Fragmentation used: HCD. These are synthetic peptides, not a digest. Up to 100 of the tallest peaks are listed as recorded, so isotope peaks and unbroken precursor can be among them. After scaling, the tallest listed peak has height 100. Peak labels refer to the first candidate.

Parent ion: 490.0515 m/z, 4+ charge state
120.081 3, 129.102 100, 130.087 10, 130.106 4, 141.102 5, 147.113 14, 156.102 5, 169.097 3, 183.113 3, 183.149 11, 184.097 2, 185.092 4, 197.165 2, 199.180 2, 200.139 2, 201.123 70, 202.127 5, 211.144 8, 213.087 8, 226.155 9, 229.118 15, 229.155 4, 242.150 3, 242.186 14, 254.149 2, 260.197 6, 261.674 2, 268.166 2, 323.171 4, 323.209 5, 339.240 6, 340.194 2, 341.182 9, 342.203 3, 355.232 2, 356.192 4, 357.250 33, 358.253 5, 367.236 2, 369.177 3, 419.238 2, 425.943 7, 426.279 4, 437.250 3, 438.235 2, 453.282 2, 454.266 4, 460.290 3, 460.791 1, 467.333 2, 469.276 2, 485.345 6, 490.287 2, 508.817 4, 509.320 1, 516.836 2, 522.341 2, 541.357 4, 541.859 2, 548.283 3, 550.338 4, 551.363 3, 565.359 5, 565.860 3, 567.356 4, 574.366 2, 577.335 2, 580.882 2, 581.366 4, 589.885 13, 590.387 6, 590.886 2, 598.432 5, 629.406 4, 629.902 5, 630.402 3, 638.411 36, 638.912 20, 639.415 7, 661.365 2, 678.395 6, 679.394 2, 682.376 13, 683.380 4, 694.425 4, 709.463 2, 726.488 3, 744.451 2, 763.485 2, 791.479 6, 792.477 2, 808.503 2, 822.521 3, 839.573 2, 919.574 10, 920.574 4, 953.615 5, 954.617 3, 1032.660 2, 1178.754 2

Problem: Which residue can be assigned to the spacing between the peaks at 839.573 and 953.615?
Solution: Spacing 114.042 -> asparagine (N), residue mass 114.043.

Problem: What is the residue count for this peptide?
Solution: Its length is 17 residues.

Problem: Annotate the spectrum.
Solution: 147.113 (y1 +K), 260.197 (y2 +L), 357.250 (y3 +P), 485.345 (y4 +K), 598.432 (y5 +L), 726.488 (y6 +Q), 839.573 (y7 +L), 953.615 (y8 +N), 541.357 (y9++ +K), 1178.754 (y10 +P), 589.885 (y10++), 638.411 (y11++ +P), 425.943 (y11+++), 744.451 (y13++ +PD), 808.503 (y14++ +K), 229.118 (b2 +DI), 342.203 (b3 +I), 567.356 (b5 +KP), 682.376 (b6 +D), 129.102 (y1-H2O), 130.087 (y1-NH3), 242.186 (y2-H2O), 339.240 (y3-H2O), 467.333 (y4-H2O), 709.463 (y6-NH3), 355.232 (y6-NH3++), 581.366 (y10-NH3++), 629.902 (y11-NH3++), 201.123 (a2), 183.149 (int(PL-CO)), 185.092 (int(PD-CO)), 211.144 (int(PL)), 213.087 (int(PD)), 226.155 (int(KP)), 242.150 (int(LQ)), 323.209 (int(PPK)), 341.182 (int(KPD)), 356.192 (int(NLQ)), 437.250 (int(PPKN)), 438.235 (int(KPDP)), 453.282 (int(PKNL)), 454.266 (int(IKPD)), 469.276 (int(NLQL)), 550.338 (int(PPKNL)), 678.395 (int(PPKNLQ)), 694.425 (int(PKNLQL)), 130.106 (y1-H2O 13C), 202.127 (a2 13C), 358.253 (y3 13C), 426.279 (y11+++ 13C), 541.859 (y9++ 13C), 590.387 (y10++ 13C), 590.886 (y10++ 13C2), 630.402 (y11-NH3++ 13C), 638.912 (y11++ 13C), 639.415 (y11++ 13C2), 679.394 (int(PPKNLQ) 13C), 683.380 (b6 13C), 954.617 (y8 13C)

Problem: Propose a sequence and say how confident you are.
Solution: DIIKPDPPKNLQLKPLK
How sure: confident

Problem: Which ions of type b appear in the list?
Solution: b2, b3, b5 and b6.

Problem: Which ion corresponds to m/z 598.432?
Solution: You are looking at y5 at m/z 598.432, which corresponds to the last 5 residues (LKPLK), charge 1+.

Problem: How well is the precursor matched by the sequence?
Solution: Calc. m/z 490.0516, error -0.1 ppm.

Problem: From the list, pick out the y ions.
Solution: y1, y2, y3, y4, y5, y6, y7, y8, y9, y10, y11, y13 and y14.